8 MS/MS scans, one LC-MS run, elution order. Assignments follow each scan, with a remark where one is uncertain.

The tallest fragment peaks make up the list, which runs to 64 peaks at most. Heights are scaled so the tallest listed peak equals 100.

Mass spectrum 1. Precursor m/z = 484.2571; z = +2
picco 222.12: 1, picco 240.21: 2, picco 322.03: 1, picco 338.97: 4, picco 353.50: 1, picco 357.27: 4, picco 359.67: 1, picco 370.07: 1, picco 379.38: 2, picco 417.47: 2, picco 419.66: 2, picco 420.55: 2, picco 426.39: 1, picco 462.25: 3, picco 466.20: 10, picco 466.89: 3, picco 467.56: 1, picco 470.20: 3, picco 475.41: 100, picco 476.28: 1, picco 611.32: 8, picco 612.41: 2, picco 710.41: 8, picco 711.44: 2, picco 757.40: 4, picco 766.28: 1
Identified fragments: [(611.32, "y5"), (710.41, "y6"), (357.27, "b3"), (462.25, "y4-18"), (240.21, "b2-18"), (470.20, "b4-18"), (475.41, "parent-18(2+)"), (612.41, "y5 iso1"), (711.44, "y6 iso1")]
Interpretation: EKVMGTFR, fairly confident

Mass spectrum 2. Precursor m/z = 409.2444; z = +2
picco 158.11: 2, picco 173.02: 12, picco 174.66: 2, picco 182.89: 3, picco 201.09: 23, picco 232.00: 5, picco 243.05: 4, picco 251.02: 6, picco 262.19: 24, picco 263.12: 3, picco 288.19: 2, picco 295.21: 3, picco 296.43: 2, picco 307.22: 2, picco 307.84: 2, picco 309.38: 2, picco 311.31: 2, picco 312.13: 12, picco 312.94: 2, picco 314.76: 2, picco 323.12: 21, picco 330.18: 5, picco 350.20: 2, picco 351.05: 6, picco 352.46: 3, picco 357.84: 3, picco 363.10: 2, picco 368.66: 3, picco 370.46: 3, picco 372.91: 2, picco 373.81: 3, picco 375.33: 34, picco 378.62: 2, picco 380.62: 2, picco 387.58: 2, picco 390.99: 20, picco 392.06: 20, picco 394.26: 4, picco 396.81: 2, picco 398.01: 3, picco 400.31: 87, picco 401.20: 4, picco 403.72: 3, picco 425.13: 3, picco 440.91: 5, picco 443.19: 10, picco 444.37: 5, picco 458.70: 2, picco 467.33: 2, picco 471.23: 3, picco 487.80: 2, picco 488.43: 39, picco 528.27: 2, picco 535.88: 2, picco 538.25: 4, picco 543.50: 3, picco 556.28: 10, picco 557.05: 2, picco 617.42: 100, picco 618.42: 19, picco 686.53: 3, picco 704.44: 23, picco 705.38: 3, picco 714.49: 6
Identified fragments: [(262.19, "y2"), (375.33, "y3"), (488.43, "y4"), (617.42, "y5"), (704.44, "y6"), (201.09, "b2"), (330.18, "b3"), (443.19, "b4"), (556.28, "b5"), (158.11, "y1-17"), (312.13, "b3-18"), (173.02, "a2"), (400.31, "parent-18(2+)"), (618.42, "y5 iso1"), (705.38, "y6 iso1")]
Interpretation: LSELLSR, fairly confident

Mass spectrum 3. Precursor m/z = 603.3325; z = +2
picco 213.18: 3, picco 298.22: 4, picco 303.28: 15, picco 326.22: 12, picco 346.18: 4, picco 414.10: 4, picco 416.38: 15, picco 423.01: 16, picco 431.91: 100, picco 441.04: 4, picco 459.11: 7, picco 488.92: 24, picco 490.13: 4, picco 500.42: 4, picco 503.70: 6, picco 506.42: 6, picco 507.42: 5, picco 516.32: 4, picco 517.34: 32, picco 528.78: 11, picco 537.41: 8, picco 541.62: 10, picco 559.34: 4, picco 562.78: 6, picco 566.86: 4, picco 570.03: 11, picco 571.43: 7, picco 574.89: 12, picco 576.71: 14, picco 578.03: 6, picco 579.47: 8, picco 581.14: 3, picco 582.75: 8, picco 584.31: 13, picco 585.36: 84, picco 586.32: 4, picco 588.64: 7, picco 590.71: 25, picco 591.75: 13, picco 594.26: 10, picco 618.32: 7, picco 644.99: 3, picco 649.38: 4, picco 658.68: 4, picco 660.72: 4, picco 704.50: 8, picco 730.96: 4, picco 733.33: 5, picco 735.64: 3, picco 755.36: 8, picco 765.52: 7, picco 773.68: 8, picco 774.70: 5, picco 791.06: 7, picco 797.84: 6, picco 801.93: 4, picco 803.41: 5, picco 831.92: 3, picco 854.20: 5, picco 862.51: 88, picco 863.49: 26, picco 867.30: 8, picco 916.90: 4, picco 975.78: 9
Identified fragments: [(303.28, "y2"), (416.38, "y3"), (517.34, "y4"), (618.32, "y5"), (765.52, "y6"), (862.51, "y7"), (431.91, "y7(2+)"), (975.78, "y8"), (500.42, "y4-17"), (213.18, "b2-18"), (326.22, "b3-18"), (423.01, "y7-18(2+) or b4-18"), (594.26, "parent-18(2+)"), (863.49, "y7 iso1")]
Interpretation: ETLPFTTLQR, confident

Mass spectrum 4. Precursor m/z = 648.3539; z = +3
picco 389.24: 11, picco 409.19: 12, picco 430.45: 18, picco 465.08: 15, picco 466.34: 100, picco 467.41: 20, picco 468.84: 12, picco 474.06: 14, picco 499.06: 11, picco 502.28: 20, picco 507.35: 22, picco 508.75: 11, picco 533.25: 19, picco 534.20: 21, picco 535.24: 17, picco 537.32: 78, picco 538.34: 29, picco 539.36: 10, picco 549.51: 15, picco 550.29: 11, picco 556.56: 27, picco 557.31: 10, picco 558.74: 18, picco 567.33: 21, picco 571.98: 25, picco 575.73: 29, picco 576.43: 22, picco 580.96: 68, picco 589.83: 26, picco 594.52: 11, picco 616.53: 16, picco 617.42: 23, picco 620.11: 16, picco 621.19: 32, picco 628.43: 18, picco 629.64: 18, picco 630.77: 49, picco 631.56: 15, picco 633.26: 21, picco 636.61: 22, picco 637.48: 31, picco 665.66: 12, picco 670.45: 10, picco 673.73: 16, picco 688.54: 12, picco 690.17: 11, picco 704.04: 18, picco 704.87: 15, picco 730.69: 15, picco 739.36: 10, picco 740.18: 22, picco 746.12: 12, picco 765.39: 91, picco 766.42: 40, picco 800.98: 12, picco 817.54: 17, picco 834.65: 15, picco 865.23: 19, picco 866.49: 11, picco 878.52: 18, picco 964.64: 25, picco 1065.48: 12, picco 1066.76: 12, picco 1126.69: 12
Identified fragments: no assignments
Interpretation: unknown

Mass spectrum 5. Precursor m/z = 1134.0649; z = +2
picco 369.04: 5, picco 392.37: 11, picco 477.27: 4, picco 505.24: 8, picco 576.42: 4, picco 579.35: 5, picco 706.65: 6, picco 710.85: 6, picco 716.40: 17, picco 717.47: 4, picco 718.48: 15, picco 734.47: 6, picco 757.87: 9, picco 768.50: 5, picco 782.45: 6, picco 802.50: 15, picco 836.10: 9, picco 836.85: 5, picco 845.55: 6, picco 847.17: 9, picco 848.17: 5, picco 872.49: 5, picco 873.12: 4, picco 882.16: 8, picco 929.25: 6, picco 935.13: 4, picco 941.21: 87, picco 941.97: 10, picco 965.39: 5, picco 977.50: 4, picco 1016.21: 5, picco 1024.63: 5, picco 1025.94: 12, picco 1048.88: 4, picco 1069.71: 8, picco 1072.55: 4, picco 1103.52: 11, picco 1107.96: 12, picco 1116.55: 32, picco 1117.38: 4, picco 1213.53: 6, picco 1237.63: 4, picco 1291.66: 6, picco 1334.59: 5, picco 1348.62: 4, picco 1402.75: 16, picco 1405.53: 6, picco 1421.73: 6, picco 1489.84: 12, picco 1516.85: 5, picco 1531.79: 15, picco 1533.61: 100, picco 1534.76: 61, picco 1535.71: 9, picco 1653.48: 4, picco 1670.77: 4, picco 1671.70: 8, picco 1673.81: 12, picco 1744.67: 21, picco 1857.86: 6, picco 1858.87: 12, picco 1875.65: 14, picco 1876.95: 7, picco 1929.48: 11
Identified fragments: no assignments
Interpretation: none found

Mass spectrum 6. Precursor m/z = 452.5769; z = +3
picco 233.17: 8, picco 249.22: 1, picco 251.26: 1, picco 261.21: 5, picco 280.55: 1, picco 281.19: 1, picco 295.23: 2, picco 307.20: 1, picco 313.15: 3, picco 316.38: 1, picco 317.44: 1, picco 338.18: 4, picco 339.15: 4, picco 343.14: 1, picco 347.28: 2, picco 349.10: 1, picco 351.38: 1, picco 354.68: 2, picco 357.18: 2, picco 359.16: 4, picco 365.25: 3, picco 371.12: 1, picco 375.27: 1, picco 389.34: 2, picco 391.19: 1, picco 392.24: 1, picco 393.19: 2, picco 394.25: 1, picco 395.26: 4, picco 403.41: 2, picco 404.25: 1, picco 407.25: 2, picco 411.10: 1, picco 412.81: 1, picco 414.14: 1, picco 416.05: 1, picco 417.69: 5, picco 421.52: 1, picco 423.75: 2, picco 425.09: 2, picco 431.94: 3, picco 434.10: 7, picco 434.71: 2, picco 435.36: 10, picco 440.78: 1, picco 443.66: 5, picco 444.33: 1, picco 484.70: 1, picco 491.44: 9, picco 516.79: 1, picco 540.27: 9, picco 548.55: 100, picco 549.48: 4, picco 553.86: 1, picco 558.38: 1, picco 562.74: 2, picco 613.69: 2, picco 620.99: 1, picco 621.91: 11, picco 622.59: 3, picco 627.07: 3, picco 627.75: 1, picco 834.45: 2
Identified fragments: [(417.69, "y7(2+)"), (491.44, "y8(2+)"), (548.55, "y9(2+)"), (621.91, "y10(2+)"), (261.21, "b2"), (435.36, "b7(2+)"), (233.17, "a2"), (347.28, "a3"), (540.27, "y5-18 or y9-17(2+)")]
Interpretation: LFNFFEASKPR, fairly confident

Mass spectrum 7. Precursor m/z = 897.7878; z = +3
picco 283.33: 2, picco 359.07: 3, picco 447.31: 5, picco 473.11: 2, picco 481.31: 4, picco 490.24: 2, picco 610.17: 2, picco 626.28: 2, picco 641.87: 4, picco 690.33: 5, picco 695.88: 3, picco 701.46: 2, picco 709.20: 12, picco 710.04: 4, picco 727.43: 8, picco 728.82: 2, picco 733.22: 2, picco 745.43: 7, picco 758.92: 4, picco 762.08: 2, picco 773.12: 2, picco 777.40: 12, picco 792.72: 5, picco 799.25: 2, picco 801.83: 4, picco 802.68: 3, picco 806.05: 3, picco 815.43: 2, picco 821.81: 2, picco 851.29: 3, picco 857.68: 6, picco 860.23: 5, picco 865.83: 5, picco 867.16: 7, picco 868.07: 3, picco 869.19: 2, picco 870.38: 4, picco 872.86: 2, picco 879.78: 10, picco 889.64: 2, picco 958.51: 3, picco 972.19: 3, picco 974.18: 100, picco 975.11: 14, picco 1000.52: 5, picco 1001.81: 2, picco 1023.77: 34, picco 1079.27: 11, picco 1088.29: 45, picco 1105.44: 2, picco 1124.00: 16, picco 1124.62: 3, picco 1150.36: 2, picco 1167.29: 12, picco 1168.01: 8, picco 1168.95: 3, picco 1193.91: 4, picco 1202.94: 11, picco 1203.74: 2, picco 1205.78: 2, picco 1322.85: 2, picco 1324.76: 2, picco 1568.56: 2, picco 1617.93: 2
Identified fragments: [(490.24, "y4"), (974.18, "y17(2+)"), (1023.77, "y18(2+)"), (1088.29, "y19(2+)"), (1124.00, "y20(2+)"), (1167.29, "y21(2+)"), (745.43, "b8"), (709.20, "y12-17(2+)"), (1079.27, "y19-18(2+)"), (727.43, "b8-18"), (1202.94, "y22(2+) or b23(2+)")]
Interpretation: TSVASAEVPDDGEYSLLLKPEDSIR, fairly confident

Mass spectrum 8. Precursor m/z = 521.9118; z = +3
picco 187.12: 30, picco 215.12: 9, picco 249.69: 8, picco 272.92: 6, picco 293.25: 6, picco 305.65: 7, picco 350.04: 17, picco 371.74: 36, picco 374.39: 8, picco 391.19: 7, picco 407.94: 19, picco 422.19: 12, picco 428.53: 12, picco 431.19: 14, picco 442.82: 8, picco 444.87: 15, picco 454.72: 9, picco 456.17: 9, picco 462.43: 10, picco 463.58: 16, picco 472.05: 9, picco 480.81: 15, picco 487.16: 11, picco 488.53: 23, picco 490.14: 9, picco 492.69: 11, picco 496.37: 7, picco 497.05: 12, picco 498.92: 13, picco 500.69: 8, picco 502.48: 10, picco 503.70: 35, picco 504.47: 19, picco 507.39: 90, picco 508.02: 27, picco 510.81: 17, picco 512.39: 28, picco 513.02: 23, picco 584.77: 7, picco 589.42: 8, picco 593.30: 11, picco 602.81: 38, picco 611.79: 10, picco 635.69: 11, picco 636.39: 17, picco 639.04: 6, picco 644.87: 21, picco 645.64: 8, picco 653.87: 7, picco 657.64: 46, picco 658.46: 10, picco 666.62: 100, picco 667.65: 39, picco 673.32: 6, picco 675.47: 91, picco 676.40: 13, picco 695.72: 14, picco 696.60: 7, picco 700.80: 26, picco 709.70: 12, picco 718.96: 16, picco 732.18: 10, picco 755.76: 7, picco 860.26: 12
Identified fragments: no assignments
Interpretation: none found

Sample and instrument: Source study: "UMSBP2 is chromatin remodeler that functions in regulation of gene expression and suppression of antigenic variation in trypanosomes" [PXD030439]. Organism of origin: Trypanosoma brucei. The study examines whether the Trypanosoma brucei zinc-finger protein UMSBP2 acts as a chromatin remodeler. Proteins binding UMSBP2 were captured from cell lysate on an affinity column carrying UMSBP2, eluted with high salt, separated by SDS-PAGE, and gel bands were identified by LC-MS/MS. Conditions of this sample: material: cell lysate; treatment: affinity pull-down with TbUMSBP2 bait; extract: high-salt eluate, SDS-PAGE gel band, tryptic digest. The proteins were cleaved with trypsin. MS2 spectra: CID, acquired on LTQ Orbitrap. MS2 resolution: low (0.5 m/z tolerance).